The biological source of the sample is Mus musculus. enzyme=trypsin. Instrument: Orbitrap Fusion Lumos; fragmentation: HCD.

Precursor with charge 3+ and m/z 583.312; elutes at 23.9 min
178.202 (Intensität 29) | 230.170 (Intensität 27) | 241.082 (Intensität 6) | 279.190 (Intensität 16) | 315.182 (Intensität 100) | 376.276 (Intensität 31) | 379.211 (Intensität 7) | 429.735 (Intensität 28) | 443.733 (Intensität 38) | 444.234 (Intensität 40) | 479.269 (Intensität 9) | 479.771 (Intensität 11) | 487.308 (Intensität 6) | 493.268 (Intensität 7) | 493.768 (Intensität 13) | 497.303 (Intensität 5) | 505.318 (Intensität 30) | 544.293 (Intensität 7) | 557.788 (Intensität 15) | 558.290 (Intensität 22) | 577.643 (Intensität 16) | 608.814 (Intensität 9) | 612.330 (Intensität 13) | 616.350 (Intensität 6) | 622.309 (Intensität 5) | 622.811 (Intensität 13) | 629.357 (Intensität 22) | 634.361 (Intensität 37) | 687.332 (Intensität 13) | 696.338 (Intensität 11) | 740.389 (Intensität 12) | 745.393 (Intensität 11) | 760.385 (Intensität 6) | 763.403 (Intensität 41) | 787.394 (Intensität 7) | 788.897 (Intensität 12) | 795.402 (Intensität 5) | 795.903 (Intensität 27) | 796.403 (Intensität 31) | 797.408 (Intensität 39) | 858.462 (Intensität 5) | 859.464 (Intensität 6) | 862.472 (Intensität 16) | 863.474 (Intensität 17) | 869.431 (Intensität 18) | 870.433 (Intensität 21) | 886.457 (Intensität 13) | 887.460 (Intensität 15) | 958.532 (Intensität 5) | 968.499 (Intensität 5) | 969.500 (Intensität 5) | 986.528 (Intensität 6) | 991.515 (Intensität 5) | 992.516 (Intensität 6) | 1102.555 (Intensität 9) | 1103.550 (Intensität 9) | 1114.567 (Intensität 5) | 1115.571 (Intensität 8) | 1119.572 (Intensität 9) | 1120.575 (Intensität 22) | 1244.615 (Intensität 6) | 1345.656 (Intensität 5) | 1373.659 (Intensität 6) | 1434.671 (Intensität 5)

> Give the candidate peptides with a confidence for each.
(tmt)-RQDQEVEEEK(tmt)
Probability correct: 0.99

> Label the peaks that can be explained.
intact tag (230.170), b3²⁺ (315.182), y1 (376.276), b4²⁺ (379.211), b5²⁺ (443.733), b5²⁺ 13C (444.234), y2-H2O (487.308), b6²⁺ (493.268), b2-NH3 (497.303), y2 (505.318), b7²⁺ (557.788), b3-NH3 (612.330), y3-H2O (616.350), b8²⁺ (622.309), b3 (629.357), y3 (634.361), b4-NH3 (740.389), y4-H2O (745.393), y4 (763.403), a5 (858.462), y5 (862.472), y5 13C (863.474), b5-NH3 (869.431), b5 (886.457), b6-NH3 (968.499), b6-NH3 13C (969.500), y6 (991.515), y6 13C (992.516), y7-NH3 (1102.555), y7-NH3 13C (1103.550), b7 (1114.567), y7 (1119.572)

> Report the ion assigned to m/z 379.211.
That peak, m/z 379.211, is b4²⁺: the first 4 residues (RQDQ), charge 2+.